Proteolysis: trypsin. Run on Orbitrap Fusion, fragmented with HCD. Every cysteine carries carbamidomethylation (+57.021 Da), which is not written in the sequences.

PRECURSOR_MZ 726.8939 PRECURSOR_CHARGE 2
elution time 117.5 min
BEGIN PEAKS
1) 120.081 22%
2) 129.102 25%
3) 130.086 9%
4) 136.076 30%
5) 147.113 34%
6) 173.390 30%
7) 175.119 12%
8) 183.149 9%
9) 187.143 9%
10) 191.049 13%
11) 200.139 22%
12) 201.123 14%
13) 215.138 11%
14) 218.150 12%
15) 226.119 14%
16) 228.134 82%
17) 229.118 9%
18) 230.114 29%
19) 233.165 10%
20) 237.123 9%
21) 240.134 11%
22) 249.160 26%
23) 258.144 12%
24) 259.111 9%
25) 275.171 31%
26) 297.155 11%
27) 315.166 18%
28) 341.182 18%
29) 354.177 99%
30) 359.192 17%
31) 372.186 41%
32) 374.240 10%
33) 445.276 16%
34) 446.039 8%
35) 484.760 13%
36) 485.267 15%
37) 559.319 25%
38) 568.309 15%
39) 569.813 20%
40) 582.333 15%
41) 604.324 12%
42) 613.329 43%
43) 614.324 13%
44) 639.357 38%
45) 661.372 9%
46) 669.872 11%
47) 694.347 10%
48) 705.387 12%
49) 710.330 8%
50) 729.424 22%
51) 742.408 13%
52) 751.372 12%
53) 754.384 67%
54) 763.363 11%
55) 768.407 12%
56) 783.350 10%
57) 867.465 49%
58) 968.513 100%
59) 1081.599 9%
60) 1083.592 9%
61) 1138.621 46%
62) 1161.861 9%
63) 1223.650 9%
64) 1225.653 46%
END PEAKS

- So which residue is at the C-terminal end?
  Lysine, i.e. K.

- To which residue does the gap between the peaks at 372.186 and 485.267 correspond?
  The difference is 113.081, which corresponds to leucine or isoleucine (L/I), residue mass 113.084.

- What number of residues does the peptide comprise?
  Number of residues: 15.

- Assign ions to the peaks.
  147.113: y1 +K; 218.150: y2 +A; 275.171: y3 +G; 374.240: y4 +V; 445.276: y5 +A; 582.333: y6 +H; 639.357: y7 +G; 754.384: y8 +D; 867.465: y9 +I; 968.513: y10 +T; 484.760: y10^2; 1081.599: y11 +L; 1138.621: y12 +G; 569.813: y12^2; 1225.653: y13 +S; 613.329: y13^2; 669.872: y14^2 +I; 228.134: b2 +(carb)-AI; 315.166: b3 +S; 372.186: b4 +G; 485.267: b5 +L; 129.102: y1-H2O; 130.086: y1-NH3; 201.123: y2-NH3; 258.144: y3-NH3; 604.324: y13-H2O^2; 297.155: b3-H2O; 354.177: b4-H2O; 568.309: b6-H2O; 200.139: a2; 187.143: internal LT-CO; 215.138: internal LT; 229.118: internal ID; 359.192: internal SGLT

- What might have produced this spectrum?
  (carb)-AISGLTIDGHAVGAK, 90%